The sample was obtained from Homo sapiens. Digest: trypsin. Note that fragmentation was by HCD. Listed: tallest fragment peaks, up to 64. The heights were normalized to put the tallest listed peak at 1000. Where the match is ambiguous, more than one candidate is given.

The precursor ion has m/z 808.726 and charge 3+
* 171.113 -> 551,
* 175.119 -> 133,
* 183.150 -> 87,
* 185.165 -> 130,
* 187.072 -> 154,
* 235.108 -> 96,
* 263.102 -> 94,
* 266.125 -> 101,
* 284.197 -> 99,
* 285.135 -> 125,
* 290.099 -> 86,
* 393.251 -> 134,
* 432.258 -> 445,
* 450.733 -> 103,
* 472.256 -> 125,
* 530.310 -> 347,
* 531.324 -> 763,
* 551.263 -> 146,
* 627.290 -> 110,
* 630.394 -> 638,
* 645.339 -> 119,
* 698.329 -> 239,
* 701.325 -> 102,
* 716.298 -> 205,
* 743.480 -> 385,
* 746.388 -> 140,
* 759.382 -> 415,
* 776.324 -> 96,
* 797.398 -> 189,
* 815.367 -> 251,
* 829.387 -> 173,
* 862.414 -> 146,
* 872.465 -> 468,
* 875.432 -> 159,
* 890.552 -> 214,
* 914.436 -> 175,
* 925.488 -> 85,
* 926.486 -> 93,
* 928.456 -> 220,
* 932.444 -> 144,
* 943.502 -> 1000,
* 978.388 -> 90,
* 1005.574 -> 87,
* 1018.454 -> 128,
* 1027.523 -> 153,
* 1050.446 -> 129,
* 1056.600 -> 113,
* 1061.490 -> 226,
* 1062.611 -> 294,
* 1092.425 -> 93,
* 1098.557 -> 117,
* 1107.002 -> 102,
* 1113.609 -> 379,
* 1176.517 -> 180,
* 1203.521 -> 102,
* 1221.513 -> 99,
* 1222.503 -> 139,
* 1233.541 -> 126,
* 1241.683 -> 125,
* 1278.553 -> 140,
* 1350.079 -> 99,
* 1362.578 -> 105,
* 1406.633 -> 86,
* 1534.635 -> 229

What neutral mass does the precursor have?
The m/z less the proton mass (1.00728), all multiplied by 3, is 2423.156 Da.

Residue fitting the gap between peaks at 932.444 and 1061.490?
The match is glutamate (E): gap 129.046, residue mass 129.043.

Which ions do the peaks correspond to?
175.119 is y1, 432.258 is y4, 531.324 is y5, 630.394 is y6, 743.480 is y7, 890.552 is y8, 1005.574 is y9, 1062.611 is y10, 746.388 is b6, 875.432 is b7, 932.444 is b8, 1061.490 is b9, 1176.517 is b10, 1233.541 is b11, 1362.578 is b12, 1534.635 is b14, 914.436 is b8-H2O, 185.165 is a2

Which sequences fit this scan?
VIDRFDEGEDGEGDFLVVGSIR
Reliability: very strong, 99%

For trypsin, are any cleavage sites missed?
The count is 1, after R4.

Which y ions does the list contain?
y1, y4, y5, y6, y7, y8, y9 and y10.